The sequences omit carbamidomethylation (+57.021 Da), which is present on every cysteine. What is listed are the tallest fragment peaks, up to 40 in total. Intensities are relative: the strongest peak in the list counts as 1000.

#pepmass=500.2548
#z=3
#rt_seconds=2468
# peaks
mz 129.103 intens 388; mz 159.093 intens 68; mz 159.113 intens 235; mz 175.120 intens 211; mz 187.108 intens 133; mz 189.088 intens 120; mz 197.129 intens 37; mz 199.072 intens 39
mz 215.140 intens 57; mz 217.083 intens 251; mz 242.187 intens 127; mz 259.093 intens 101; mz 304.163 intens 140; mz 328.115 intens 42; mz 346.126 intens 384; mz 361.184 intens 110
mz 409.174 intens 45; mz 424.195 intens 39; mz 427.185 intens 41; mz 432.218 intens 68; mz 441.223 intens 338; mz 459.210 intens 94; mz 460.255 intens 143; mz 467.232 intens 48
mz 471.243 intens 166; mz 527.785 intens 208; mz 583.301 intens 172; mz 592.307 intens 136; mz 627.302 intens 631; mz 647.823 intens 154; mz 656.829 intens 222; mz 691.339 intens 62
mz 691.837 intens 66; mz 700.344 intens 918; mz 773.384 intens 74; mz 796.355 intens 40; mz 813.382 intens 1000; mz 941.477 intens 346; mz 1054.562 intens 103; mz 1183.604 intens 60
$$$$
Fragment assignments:
175.120: y1 +R
304.163: y2 +E
441.223: y3 +H
627.302: y4 +W
813.382: y5 +W
941.477: y6 +K
471.243: y6^2+
1054.562: y7 +L
527.785: y7^2+
1183.604: y8 +E
592.307: y8^2+
656.829: y9^2+ +E
700.344: y10^2+ +S
467.232: y10^3+
187.108: b2 +VS
424.195: y3-NH3
796.355: y5-NH3
583.301: y8-H2O^2+
647.823: y9-H2O^2+
691.339: y10-H2O^2+
691.837: y10-NH3^2+
427.185: b4-H2O
159.113: a2
189.088: int SE-CO
199.072: int SE-H2O
217.083: int SE
242.187: int LK
259.093: int EE
328.115: int SEE-H2O
346.126: int SEE
459.210: int SEEL
159.093: immonium W
Likeliest peptide: VSEELKWWHER
Confidence: secure
Modifications: none | Share of listed intensity explained: 88% | Cleavages seen: 10 of 10 | Species: Homo sapiens | Observed mass: 1497.743 Da | Stretches of unproven order: none

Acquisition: The sample was prepared from Homo sapiens. Fragmentation | HCD.